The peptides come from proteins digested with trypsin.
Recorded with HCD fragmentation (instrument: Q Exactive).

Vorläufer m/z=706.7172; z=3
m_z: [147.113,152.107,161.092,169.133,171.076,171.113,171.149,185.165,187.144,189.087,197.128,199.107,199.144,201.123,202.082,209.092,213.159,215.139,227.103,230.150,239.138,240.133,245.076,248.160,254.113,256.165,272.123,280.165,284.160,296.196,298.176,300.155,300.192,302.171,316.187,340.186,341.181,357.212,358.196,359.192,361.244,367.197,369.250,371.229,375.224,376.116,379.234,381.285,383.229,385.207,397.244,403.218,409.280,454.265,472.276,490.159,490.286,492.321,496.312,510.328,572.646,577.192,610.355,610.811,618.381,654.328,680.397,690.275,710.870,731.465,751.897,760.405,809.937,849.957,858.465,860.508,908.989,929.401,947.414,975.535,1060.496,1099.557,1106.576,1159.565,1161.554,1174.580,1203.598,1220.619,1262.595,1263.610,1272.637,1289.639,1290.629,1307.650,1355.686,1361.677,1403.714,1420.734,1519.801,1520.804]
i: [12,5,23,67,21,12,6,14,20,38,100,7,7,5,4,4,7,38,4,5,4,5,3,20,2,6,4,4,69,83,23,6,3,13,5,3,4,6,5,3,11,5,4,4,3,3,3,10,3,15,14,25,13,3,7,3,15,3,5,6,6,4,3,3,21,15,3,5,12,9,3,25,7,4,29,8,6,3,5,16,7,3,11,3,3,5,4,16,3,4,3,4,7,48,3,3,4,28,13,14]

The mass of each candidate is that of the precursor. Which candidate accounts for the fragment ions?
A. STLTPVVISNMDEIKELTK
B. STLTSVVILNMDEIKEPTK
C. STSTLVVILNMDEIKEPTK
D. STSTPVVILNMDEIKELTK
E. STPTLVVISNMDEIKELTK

A; STLTPVVISNMDEIKELTK.

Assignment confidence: firm
Fragment assignments: 147.113 (y1) | 248.160 (y2) | 361.244 (y3) | 490.286 (y4) | 618.381 (y5) | 731.465 (y6) | 860.508 (y7) | 975.535 (y8) | 1106.576 (y9) | 1220.619 (y10) | 610.811 (y10++) | 1307.650 (y11) | 654.328 (y11++) | 1420.734 (y12) | 710.870 (y12++) | 1519.801 (y13) | 760.405 (y13++) | 809.937 (y14++) | 858.465 (y15++) | 908.989 (y16++) | 189.087 (b2) | 302.171 (b3) | 403.218 (b4) | 230.150 (y2-H2O) | 472.276 (y4-H2O) | 1203.598 (y10-NH3) | 1289.639 (y11-H2O) | 1290.629 (y11-NH3) | 1403.714 (y12-NH3) | 751.897 (y13-NH3++) | 849.957 (y15-NH3++) | 171.076 (b2-H2O) | 284.160 (b3-H2O) | 385.207 (b4-H2O) | 680.397 (b7-H2O) | 161.092 (a2) | 375.224 (a4) | 169.133 (int. PV-CO) | 171.113 (int. TP-CO) | 171.149 (int. VV-CO) | 185.165 (int. VI-CO) | 187.144 (int. TL-CO) | 197.128 (int. PV) | 199.107 (int. TP) | 199.144 (int. VV) | 201.123 (int. IS) | 202.082 (int. SN) | 213.159 (int. VI) | 215.139 (int. TL) | 245.076 (int. DE) | 280.165 (int. TPV-H2O) | 296.196 (int. PVV) | 298.176 (int. TPV) | 300.192 (int. VIS) | 316.187 (int. TLT) | 371.229 (int. EIK) | 376.116 (int. MDE) | 397.244 (int. TPVV) | 409.280 (int. PVVI) | 490.159 (int. NMDE) | 496.312 (int. PVVIS) | 610.355 (int. PVVISN) | 1520.804 (y13 M+1)